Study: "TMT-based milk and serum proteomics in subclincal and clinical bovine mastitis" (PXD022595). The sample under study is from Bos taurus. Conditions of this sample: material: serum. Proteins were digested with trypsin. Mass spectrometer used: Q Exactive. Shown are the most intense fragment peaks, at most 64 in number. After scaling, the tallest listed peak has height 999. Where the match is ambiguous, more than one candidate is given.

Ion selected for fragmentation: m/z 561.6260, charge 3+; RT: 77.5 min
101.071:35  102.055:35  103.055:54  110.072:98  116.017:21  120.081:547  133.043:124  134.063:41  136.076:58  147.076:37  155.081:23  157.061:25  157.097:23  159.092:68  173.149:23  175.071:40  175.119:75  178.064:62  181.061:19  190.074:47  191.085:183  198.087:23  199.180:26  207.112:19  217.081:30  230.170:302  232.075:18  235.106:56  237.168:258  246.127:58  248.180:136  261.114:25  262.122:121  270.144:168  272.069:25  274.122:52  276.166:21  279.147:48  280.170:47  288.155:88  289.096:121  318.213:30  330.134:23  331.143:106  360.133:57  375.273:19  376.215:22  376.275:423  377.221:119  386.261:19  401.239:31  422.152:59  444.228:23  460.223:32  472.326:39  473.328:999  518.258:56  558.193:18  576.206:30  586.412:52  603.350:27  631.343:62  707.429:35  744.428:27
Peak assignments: 376.275 -> y1, 473.328 -> y2, 237.168 -> y2++, 707.429 -> y4, 175.071 -> b2, 288.155 -> b3, 401.239 -> b4, 157.061 -> b2-H2O, 270.144 -> b3-H2O, 147.076 -> a2, 207.112 -> internal FS-CO, 217.081 -> internal TD, 235.106 -> internal FS, 246.127 -> internal IC[Carbamidomethyl]-CO, 274.122 -> internal IC[Carbamidomethyl], 289.096 -> internal C[Carbamidomethyl]Q, 360.133 -> internal C[Carbamidomethyl]QA, 101.071 -> Q immonium, 120.081 -> F immonium, 133.043 -> C(cam) immonium, 230.170 -> cleaved tag
Top candidate: SSLIC[Carbamidomethyl]QATDFSPK[TMT6plex]
Estimated confidence: firm, 99%
Formula: C70[13C]4H120N17[15N]O24S
Theoretical neutral mass: 1681.8548 Da
Precursor mass error: +0.8 ppm
Cleavages seen: 6 of 12
Precursor neutral mass: 1681.856 Da